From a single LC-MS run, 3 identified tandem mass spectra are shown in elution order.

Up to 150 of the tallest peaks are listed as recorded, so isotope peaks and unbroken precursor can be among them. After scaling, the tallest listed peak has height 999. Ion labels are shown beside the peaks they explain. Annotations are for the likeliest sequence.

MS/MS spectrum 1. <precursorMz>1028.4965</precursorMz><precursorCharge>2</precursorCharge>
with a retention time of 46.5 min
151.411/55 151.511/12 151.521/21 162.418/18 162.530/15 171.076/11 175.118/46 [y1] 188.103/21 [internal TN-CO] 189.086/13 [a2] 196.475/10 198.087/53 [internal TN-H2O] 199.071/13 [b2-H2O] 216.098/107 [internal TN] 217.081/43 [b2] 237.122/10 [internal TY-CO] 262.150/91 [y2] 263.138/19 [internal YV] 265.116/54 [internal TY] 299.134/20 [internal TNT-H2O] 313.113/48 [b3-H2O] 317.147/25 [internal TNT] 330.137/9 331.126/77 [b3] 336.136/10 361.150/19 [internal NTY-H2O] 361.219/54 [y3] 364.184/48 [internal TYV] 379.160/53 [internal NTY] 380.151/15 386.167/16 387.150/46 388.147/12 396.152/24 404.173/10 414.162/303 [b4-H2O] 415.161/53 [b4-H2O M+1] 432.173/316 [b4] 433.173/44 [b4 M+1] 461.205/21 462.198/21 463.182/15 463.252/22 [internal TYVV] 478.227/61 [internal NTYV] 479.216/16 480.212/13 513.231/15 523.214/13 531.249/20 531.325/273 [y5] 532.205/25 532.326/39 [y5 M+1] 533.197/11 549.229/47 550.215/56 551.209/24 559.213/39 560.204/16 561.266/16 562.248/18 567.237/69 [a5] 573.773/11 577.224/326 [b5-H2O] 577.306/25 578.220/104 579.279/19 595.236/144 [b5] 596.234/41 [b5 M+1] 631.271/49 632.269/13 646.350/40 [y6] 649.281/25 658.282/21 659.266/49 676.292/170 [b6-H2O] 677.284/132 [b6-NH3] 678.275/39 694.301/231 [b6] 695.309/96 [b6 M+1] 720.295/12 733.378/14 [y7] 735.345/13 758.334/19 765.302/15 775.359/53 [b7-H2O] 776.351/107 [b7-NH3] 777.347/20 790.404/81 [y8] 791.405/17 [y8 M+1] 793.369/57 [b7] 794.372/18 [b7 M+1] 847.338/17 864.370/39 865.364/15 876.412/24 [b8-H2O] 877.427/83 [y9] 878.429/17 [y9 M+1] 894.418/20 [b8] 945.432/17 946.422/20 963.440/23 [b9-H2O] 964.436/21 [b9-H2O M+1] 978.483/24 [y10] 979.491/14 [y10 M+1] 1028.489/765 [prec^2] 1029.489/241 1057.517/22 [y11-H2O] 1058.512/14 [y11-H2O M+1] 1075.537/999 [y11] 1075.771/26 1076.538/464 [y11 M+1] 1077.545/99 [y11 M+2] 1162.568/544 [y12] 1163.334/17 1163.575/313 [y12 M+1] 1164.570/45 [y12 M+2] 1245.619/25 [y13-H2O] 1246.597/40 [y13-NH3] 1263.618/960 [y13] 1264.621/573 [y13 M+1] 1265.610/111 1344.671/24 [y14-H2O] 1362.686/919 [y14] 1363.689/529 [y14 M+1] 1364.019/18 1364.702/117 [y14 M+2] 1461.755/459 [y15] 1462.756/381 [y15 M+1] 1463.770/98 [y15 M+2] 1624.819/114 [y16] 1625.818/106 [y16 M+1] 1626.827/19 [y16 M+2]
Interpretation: DTNTYVVTSPTSGSDGLVSR, probability 99%
Chemical formula: C85H138N24O35; Calculated mass: 2054.9756 Da; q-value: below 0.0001; From protein: TonB-dependent siderophore receptor (Pden_4373, A1BA93)

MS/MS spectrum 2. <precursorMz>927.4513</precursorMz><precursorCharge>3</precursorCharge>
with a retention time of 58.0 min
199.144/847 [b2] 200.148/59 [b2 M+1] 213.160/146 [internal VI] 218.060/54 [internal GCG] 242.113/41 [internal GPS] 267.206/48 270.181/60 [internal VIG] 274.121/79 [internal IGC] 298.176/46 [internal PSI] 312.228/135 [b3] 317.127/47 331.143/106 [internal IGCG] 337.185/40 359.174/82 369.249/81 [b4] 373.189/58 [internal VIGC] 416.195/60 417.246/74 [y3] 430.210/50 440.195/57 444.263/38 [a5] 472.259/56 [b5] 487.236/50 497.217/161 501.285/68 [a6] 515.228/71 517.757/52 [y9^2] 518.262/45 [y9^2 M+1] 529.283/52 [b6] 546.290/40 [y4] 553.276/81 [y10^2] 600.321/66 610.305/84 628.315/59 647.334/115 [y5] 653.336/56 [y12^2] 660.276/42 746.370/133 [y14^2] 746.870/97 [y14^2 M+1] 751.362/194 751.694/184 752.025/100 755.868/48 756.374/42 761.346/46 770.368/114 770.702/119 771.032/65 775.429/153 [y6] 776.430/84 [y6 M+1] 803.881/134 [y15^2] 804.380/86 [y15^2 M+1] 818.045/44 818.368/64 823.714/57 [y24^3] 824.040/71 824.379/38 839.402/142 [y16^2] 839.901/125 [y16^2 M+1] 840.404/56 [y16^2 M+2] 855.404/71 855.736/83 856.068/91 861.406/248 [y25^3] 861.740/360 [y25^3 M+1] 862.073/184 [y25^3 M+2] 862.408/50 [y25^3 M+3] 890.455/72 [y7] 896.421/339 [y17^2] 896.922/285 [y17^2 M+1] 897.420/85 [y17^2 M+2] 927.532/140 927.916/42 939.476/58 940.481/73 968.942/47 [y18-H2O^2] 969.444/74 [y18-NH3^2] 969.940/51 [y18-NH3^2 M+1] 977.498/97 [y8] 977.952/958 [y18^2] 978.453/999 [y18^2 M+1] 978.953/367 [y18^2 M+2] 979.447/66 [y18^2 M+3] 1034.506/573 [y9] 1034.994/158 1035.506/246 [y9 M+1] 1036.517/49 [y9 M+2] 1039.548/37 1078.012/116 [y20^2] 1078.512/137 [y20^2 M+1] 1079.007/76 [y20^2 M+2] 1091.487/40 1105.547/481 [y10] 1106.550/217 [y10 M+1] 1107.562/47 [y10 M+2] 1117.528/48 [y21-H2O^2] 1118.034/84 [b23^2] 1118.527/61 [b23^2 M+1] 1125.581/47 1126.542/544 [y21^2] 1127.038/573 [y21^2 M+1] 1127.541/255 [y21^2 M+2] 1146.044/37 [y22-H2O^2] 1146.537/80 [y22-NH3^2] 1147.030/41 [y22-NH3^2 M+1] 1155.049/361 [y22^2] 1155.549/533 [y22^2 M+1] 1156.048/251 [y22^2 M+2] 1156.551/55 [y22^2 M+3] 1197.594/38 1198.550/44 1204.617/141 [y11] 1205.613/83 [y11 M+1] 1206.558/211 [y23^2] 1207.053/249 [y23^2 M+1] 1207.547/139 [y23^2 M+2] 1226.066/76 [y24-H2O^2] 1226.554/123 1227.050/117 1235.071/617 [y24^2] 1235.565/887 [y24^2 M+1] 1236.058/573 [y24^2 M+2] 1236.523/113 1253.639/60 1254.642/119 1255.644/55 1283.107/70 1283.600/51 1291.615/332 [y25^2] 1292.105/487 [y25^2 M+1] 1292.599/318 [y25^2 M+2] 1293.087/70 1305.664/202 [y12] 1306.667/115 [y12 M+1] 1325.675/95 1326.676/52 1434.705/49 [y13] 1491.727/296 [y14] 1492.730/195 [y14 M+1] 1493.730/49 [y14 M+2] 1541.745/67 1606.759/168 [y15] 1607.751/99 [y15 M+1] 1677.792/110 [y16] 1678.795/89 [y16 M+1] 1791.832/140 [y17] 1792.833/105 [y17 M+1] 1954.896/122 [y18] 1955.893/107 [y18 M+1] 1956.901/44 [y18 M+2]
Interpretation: VVIGCGPSIYNADGETVAGSDKTELER, probability 90%
From protein: DUF2853 family protein (Pden_2684, A1B5H7)

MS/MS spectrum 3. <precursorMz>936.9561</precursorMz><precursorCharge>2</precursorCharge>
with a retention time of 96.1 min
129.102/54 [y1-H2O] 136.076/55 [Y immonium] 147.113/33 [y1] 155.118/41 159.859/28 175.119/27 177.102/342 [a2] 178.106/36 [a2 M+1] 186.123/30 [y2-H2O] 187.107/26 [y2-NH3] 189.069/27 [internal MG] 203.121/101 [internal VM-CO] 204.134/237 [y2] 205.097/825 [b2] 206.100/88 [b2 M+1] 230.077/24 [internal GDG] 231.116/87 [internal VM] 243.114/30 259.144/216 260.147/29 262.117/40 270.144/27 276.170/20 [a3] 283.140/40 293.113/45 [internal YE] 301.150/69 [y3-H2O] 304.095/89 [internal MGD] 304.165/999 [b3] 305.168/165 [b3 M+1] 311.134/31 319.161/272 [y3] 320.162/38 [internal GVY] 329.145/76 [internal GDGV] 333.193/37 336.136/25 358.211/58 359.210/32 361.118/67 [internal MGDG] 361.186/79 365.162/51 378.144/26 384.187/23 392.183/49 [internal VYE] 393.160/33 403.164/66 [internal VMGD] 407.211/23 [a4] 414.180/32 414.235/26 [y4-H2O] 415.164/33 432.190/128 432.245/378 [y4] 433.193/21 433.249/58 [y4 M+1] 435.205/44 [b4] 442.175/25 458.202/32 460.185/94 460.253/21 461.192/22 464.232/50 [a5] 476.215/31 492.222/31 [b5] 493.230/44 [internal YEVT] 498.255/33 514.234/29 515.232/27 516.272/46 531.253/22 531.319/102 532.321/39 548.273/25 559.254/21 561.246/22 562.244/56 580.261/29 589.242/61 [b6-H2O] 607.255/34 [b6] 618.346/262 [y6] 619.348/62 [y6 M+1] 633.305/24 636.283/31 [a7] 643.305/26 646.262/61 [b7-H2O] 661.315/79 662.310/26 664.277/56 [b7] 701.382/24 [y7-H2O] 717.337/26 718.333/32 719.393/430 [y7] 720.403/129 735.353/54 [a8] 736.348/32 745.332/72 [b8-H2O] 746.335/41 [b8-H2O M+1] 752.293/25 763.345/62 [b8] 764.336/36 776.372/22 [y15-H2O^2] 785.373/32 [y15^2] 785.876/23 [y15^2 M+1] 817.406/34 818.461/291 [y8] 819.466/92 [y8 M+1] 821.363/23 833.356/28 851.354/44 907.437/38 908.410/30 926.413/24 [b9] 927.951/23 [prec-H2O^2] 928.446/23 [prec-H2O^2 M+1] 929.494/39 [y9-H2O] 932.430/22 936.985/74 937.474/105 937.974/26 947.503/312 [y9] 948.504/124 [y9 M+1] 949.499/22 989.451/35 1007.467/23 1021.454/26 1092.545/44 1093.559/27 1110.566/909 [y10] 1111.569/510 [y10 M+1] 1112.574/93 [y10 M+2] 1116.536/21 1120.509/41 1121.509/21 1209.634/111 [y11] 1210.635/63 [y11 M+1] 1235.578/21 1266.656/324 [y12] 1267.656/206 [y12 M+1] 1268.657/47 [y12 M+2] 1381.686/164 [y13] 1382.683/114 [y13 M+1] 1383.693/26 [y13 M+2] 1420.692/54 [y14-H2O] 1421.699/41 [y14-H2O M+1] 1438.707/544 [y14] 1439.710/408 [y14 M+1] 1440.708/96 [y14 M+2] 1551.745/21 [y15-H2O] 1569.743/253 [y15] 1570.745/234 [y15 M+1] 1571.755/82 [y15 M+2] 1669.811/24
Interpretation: GFVMGDGVYEVTSVLDGK, probability 99%
Chemical formula: C83H129N19O28S; Calculated mass: 1871.8975 Da; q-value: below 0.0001; From protein: Probable branched-chain-amino-acid aminotransferase (Pden_0798, A1B066)

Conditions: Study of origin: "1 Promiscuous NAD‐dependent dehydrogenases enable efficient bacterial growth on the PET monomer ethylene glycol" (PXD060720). The sample comes from Paracoccus denitrificans SD1. Experimental condition: material: cells. Proteolytic enzyme: trypsin. Precursors were fragmented using HCD; instrument: Orbitrap Exploris 480.